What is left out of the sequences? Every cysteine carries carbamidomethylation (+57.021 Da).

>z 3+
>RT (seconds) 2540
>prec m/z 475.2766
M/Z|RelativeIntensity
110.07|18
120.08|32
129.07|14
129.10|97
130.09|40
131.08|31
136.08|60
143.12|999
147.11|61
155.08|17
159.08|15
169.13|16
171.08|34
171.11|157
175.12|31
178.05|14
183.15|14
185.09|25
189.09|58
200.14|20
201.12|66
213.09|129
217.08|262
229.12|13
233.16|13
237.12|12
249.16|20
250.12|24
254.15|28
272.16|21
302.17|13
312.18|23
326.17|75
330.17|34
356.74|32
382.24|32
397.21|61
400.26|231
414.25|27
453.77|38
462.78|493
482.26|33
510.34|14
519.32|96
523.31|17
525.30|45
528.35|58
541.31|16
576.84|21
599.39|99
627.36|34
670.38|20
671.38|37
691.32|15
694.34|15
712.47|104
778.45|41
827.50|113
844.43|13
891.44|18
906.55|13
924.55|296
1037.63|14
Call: GITDLPDLAKPGVK (0.99)
Formula: C64H110N16O20 | Precursor error: -0.2 ppm | Intensity explained: 87% | Bond coverage: 10 of 13 | Protein: Molybdate-binding protein (FRAAL3835, Q0RJ35) | Residues: 96-109 | Order not fixed by the main ion series: G1-I2, P11-V13
Annotated peaks: 147.11 y1; 400.26 y4; 528.35 y5; 599.39 y6; 712.47 y7; 356.74 y7++; 827.50 y8; 414.25 y8++; 924.55 y9; 462.78 y9++; 1037.63 y10; 519.32 y10++; 576.84 y11++; 627.36 y12++; 171.11 b2; 272.16 b3; 129.10 y1-H2O; 130.09 y1-NH3; 382.24 y4-H2O; 906.55 y9-H2O; 453.77 y9-H2O++; 254.15 b3-H2O; 482.26 b5-H2O; 694.34 b7-H2O; 143.12 a2; 155.08 int PG; 185.09 int PD-CO; 189.09 int TD-CO; 200.14 int AK; 201.12 int DL-CO; 213.09 int PD; 217.08 int TD; 229.12 int DL; 326.17 int DLP; 330.17 int ITD; 397.21 int PDLA; 525.30 int PDLAK

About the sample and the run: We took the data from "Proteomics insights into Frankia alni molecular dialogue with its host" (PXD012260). The sample was prepared from Frankia alni ACN14a. Conditions of this sample: strain: ACN14a. Digestion was done with trypsin. Instrument: Q Exactive.